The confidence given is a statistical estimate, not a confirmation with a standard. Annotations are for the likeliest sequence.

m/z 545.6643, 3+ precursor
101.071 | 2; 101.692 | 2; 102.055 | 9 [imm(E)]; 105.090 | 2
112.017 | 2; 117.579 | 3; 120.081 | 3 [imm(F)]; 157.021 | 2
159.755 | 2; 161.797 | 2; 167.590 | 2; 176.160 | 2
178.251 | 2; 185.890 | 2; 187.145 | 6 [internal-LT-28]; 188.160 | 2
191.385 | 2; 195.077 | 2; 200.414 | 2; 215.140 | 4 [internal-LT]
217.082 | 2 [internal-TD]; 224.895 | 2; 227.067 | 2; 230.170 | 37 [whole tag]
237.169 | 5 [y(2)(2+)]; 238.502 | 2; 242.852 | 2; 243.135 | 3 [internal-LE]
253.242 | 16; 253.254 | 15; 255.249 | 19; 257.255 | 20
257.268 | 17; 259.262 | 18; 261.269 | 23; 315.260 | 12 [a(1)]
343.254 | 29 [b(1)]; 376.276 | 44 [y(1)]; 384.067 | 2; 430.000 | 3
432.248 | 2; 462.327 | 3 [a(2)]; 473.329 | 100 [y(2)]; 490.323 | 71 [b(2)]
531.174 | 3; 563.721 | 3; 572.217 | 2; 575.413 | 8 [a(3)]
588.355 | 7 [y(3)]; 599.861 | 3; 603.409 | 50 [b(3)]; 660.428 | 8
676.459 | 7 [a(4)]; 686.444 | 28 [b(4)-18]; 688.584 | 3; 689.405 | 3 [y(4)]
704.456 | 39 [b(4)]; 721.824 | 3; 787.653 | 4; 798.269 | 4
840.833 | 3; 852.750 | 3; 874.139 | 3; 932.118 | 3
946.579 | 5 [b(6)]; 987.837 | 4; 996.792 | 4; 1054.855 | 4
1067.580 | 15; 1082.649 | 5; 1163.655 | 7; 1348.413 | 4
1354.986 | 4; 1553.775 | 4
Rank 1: (tmt)-LFLTLETDPK(tmt) (prob. 99%)
Modifications: a TMT 6/10/11-plex tag on the N-terminus and a TMT 6/10/11-plex tag on K10
Precursor mass error: +0.9 ppm
Share of listed intensity explained: 63%
Backbone bonds with an ion: 8 of 9
Protein match: Oligomycin sensitivity conferral protein (MGAL_10B052237, A0A8B6F8A8)
Order not fixed by the main ion series: L5-E6

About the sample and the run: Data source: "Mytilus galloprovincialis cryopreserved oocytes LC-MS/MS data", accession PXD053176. Organism(s): Mytilus galloprovincialis. Sample conditions: material: oocytes; multiplexed conditions: seawater control, DMSO 1.5 M, ethylene glycol 1.5 M, each cryoprotectant with flash freezing or monitored slow freezing; fraction: 6. Digestion enzyme: trypsin. Data acquired on LTQ Orbitrap Elite.